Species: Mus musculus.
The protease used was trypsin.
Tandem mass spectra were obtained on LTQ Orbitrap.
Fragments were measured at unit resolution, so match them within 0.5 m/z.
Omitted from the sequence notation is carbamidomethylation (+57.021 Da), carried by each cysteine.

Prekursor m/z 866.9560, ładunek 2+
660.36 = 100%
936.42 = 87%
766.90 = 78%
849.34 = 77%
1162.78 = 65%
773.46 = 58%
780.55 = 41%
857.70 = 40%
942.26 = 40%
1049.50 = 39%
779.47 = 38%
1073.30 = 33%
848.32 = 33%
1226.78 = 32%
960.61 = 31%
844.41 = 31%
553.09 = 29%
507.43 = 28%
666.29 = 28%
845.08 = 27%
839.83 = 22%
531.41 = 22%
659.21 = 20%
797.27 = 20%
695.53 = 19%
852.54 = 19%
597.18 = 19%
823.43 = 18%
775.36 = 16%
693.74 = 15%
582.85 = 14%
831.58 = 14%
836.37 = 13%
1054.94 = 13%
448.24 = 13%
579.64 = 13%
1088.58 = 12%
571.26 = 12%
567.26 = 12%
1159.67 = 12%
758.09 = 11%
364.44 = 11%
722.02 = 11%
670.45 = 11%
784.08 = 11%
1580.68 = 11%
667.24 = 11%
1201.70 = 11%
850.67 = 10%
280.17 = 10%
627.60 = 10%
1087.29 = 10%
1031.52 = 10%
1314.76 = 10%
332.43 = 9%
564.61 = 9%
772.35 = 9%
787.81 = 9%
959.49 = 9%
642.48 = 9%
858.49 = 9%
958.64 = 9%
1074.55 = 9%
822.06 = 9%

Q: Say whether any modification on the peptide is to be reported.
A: Yes, it has a heavy SILAC label on K15.

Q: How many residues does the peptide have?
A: Its length is 15 residues.

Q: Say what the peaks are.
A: {"y4": 448.24, "y6": 660.36, "y7": 773.46, "y8": 936.42, "y9": 1049.50, "y10": 1162.78, "y13++": 766.90, "b5": 571.26, "b7": 797.27, "b8": 960.61, "b9": 1073.30, "b14": 1580.68, "y9-H2O": 1031.52, "b3-H2O": 280.17, "b5-H2O": 553.09, "b6-H2O": 666.29, "b7-H2O": 779.47, "parent-H2O++": 857.70, "b6-H2O isotope": 667.24}

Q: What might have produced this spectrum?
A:
- EAPCILIYIPDGHTK[+6.0201] (confidence 0.99)

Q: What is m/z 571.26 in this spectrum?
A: The ion observed at m/z 571.26 is b5. It represents the first 5 residues (EAPCI), charge 1+.

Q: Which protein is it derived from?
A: Bifunctional glutamate/proline--tRNA ligase (Eprs1, Q8CGC7), residues 694 to 708.

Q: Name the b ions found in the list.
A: b5, b7, b8, b9 and b14.